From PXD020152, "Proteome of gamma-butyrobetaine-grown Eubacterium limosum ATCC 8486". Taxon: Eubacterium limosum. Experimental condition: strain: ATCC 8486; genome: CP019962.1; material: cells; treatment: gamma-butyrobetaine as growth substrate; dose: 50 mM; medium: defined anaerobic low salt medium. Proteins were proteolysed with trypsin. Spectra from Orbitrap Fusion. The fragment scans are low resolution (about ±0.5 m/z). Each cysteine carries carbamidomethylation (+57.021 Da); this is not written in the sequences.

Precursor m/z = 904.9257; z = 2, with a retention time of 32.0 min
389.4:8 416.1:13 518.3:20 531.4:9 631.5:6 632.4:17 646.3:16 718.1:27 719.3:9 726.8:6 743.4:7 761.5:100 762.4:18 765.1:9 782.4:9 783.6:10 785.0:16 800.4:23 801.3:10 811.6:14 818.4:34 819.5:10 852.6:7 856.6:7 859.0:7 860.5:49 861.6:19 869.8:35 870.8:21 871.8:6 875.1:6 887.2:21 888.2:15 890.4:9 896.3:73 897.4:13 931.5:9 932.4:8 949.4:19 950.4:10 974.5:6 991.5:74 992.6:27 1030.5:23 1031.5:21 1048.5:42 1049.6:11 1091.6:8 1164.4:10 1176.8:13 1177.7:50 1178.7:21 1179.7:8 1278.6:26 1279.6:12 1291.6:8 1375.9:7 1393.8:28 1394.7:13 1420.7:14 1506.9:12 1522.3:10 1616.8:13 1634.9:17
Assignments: 389.4 is y3; 518.3 is y4; 646.3 is y5; 761.5 is y6; 860.5 is y7; 991.5 is y8; 1177.7 is y9; 1278.6 is y10; 1393.8 is y11; 1506.9 is y12; 531.4 is b5; 632.4 is b6; 818.4 is b7; 949.4 is b8; 1048.5 is b9; 1291.6 is b11; 1420.7 is b12; 1634.9 is b14; 743.4 is y6-H2O; 974.5 is y8-NH3; 1375.9 is y11-H2O; 852.6 is y14-H2O²⁺; 800.4 is b7-H2O; 931.5 is b8-H2O; 1030.5 is b9-H2O; 1616.8 is b14-H2O; 896.3 is precursor-H2O²⁺; 762.4 is y6 13C; 801.3 is b7-H2O 13C; 819.5 is b7 13C; 950.4 is b8 13C; 992.6 is y8 13C; 1049.6 is b9 13C; 1178.7 is y9 13C; 1279.6 is y10 13C; 1394.7 is y11 13C
Candidate peptides:
1) STNLDTWMVDQETIR | almost certain, 99%
Mods: none; Molecular formula: C76H121N21O28S; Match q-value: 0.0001; Protein match: Cobyrinate a,c-diamide synthase (cbiA, A0AAC9QV61); Protein's organism: Eubacterium limosum; Measured neutral mass: 1807.837 Da; Residues the ladder does not order: S1-N3, T13-I14